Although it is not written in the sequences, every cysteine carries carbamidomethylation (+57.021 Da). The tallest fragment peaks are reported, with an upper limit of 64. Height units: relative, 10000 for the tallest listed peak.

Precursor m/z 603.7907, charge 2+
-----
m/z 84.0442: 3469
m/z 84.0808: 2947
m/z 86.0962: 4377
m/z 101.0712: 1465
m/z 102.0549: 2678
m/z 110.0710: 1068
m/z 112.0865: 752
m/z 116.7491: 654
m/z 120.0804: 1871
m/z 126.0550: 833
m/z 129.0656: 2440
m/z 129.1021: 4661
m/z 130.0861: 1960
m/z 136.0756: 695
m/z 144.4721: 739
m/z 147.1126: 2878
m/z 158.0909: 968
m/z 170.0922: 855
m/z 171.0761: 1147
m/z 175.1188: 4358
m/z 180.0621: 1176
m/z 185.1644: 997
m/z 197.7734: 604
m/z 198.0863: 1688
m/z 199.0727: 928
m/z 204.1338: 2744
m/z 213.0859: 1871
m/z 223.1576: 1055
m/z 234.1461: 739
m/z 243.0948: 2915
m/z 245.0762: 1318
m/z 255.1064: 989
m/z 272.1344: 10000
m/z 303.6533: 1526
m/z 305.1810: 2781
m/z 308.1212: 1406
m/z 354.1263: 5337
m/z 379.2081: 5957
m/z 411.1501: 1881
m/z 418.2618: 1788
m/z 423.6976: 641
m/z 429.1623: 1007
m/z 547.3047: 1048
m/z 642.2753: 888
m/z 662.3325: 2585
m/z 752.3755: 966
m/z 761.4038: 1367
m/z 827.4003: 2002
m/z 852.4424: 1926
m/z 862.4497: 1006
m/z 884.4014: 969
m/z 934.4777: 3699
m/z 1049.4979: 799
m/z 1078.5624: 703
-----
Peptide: QSETVDELTGK
Est. probability: 0.90
Error: -8.9 ppm | Cleavages seen: 8 of 10 | Protein match: Centrosomal protein of 128 kDa (CEP128, Q6ZU80) | Position in protein: 507-517 | Taxon: Homo sapiens | Precursor neutral mass: 1205.567 Da | Stretches of unproven order: Q1-E3
Fragment ions:
84.0442: E-H2O immonium
84.0808: K-NH3 immonium
86.0962: L/I immonium
101.0712: a1
102.0549: E immonium
129.1021: y1-H2O
130.0861: y1-NH3
147.1126: y1
198.0863: b2-H2O
199.0727: b2-NH3
204.1338: y2
305.1810: y3
418.2618: y4
429.1623: b4-NH3
547.3047: y5
642.2753: b6-H2O
662.3325: y6
761.4038: y7
862.4497: y8
884.4014: b8-H2O

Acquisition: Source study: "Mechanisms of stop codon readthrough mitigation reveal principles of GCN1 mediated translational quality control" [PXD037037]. Species in the dataset: Caenorhabditis elegans and Homo sapiens. Worm lysates were used for GFP-Trap or UV-crosslinked biotinylated-probe mRNA pull-down. Bound proteins were digested on-bead with the iST kit (trypsin) and measured label-free on a Q Exactive HF. The protease here was trypsin. The peptide ions were fragmented by HCD; the mass spectrometer was Q Exactive HF.